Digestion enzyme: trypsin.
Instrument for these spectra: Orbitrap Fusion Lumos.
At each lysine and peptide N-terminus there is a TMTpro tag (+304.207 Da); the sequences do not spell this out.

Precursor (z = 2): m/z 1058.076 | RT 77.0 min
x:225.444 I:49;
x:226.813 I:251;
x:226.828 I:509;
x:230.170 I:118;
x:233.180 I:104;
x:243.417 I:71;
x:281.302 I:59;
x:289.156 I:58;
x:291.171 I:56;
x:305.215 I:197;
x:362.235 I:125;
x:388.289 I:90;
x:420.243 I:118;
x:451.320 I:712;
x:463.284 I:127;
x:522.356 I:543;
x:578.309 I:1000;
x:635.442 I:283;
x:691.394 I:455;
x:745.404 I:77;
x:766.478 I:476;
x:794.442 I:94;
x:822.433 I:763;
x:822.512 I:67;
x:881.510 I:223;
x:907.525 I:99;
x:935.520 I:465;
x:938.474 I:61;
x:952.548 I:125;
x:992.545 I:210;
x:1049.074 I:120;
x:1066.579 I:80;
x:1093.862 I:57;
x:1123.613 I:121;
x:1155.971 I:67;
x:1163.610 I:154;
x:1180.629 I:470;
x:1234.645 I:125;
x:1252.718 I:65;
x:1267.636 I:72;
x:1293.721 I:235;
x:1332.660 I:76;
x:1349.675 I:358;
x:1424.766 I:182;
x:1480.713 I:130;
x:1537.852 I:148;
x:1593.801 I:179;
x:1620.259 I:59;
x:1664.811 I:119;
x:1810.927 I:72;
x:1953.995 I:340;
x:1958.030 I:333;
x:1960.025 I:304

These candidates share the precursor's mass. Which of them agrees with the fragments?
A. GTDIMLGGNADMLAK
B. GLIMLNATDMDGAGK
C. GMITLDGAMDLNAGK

Pick A, GTDIMLGGNADMLAK. The b and y ions that match come to 25 for A, 3 for B and 7 for C.

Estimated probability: 0.99
Ion assignments: 451.320 is y1+, 522.356 is y2+, 635.442 is y3+, 766.478 is y4+, 881.510 is y5+, 952.548 is y6+, 1066.579 is y7+, 1123.613 is y8+, 1180.629 is y9+, 1293.721 is y10+, 1424.766 is y11+, 1537.852 is y12+, 362.235 is b1+, 463.284 is b2+, 578.309 is b3+, 691.394 is b4+, 822.433 is b5+, 935.520 is b6+, 992.545 is b7+, 1163.610 is b9+, 1234.645 is b10+, 1349.675 is b11+, 1480.713 is b12+, 1593.801 is b13+, 1664.811 is b14+, 1332.660 is b11-NH3+, 794.442 is a5+, 907.525 is a6+, 1049.074 is precursor-H2O++, 305.215 is cleaved tag